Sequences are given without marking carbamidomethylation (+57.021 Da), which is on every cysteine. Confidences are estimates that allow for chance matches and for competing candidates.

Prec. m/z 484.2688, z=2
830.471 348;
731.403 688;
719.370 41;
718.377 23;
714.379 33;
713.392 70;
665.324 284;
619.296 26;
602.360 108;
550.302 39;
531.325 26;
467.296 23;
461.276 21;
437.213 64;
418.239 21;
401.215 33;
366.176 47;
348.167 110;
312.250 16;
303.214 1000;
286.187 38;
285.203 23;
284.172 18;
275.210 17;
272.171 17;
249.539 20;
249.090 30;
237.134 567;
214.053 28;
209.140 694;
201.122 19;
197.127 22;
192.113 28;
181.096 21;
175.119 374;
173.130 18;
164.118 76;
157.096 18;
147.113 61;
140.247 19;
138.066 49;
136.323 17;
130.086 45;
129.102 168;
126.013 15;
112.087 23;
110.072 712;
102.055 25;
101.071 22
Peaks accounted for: 175.119: y1 | 303.214: y2 | 418.239: y3 | 531.325: y4 | 602.360: y5 | 731.403: y6 | 830.471: y7 | 237.134: b2 | 366.176: b3 | 437.213: b4 | 550.302: b5 | 665.324: b6 | 285.203: y2-H2O | 286.187: y2-NH3 | 401.215: y3-NH3 | 713.392: y6-H2O | 714.379: y6-NH3 | 348.167: b3-H2O | 209.140: a2 | 102.055: imm E | 110.072: imm H | 112.087: imm R-NH3
Candidate sequences:
#1 HVEAIDKR [99%]
Formula: C41H70N14O13; Calculated mass: 966.5247 Da; Mass error: -1.7 ppm; Bonds covered: 7 of 7; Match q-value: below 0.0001; Protein match: Leucine-rich repeat-containing protein 1 (Lrrc1, Q80VQ1); Protein positions: 13-20; Precursor neutral mass: 966.523 Da

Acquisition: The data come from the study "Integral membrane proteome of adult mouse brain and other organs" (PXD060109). The sample material stems from Mus musculus. Experimental condition: genotype: wild type; material: intestine; extract: integral membrane fraction (carbonate-extracted); time: adult. The proteins had been digested by trypsin.